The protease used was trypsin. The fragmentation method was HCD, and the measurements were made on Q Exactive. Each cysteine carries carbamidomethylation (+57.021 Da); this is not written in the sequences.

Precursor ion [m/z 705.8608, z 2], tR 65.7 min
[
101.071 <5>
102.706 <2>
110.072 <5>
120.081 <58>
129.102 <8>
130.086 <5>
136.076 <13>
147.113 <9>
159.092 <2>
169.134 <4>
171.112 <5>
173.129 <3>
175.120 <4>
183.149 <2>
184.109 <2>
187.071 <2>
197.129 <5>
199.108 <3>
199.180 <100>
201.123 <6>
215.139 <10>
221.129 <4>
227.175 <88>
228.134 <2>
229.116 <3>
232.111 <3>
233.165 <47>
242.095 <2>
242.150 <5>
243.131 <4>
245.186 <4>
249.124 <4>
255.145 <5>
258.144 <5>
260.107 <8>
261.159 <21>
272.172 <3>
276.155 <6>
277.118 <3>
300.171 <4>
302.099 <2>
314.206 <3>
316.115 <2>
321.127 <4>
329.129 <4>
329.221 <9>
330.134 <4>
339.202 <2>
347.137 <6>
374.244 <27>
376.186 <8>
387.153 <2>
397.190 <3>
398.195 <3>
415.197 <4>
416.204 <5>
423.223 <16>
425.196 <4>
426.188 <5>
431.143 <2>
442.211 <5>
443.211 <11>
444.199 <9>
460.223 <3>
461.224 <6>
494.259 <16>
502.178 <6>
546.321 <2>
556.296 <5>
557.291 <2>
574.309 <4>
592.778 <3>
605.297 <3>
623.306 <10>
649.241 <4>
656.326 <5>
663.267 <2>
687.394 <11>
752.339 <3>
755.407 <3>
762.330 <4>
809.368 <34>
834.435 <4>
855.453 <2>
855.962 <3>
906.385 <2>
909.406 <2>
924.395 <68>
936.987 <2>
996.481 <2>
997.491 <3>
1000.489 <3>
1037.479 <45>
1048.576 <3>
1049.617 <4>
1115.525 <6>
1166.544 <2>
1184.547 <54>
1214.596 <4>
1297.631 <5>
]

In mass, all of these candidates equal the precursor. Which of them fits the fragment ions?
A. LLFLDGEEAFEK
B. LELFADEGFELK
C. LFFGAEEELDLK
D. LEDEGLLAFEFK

Select A (LLFLDGEEAFEK). Matched b and y fragment ions: 14 for A, 3 for B, 3 for C and 4 for D.

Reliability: 99%
Interpreted peaks: {"120.08": "imm F", "129.10": "y1-H2O", "130.09": "y1-NH3", "147.11": "y1", "187.07": "internal GE", "199.18": "a2", "201.12": "internal LD-CO", "227.18": "b2", "229.12": "internal LD", "233.17": "internal LF-CO", "249.12": "internal FE-CO", "258.14": "y2-H2O", "261.16": "internal LF", "276.16": "y2", "277.12": "internal FE", "302.10": "internal DGE", "316.12": "internal GEE", "374.24": "b3", "376.19": "internal FLD", "387.15": "internal GEEA", "423.22": "y3", "431.14": "internal DGEE", "494.26": "y4", "592.78": "y10++", "605.30": "y5-H2O", "623.31": "y5", "752.34": "y6", "809.37": "y7", "906.39": "y8-H2O", "924.40": "y8", "1037.48": "y9", "1166.54": "y10-H2O", "1184.55": "y10", "1297.63": "y11"}